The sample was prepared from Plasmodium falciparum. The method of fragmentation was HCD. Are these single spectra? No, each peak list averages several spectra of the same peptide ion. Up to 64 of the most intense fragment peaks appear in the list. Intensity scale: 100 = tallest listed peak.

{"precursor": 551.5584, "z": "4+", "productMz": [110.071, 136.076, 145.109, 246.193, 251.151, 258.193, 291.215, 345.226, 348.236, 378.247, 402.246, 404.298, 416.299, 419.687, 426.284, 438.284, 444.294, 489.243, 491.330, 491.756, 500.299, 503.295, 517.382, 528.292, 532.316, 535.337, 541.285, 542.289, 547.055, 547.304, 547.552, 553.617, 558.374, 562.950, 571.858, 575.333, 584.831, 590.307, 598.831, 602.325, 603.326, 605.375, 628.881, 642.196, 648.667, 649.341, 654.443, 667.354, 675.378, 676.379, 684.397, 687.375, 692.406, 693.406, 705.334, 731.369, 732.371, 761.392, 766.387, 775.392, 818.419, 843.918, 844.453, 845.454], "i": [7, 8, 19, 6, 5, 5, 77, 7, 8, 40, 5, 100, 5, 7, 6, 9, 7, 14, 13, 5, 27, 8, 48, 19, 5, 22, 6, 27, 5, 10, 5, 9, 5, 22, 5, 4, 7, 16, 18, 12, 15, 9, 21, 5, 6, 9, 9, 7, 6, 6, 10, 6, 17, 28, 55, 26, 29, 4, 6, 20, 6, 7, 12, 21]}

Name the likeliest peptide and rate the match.
(itraq4)-LSMNDLENK(itraq4)SEHLLK(itraq4)
Match confidence: 0.99

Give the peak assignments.
291.215 [y1+] | 404.298 [y2+] | 517.382 [y3+] | 654.443 [y4+] | 571.858 [y7++] | 628.881 [y8++] | 693.406 [y9++] | 500.299 [y10+++] | 649.341 [y14+++] | 258.193 [b1+] | 345.226 [b2+] | 590.307 [b4+] | 705.334 [b5+] | 818.419 [b6+] | 667.354 [b9++] | 775.392 [b11++] | 843.918 [b12++] | 562.950 [b12+++] | 684.397 [y9-H2O++] | 766.387 [b11-H2O++] | 547.055 [parent-H2O++++] | 547.304 [parent-NH3++++] | 251.151 [HL internal] | 603.326 [ENK(itraq4)S internal] | 110.071 [immonium H] | 145.109 [cleaved tag] | 547.552 [parent-NH3++++ isotope]

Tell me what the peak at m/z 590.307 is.
The identity of the m/z 590.307 peak is b4+: the first 4 residues (LSMN), charge 1+.

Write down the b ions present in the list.
b1, b2, b4, b5, b6, b9, b11 and b12.

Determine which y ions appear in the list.
y1, y2, y3, y4, y7, y8, y9, y10 and y14.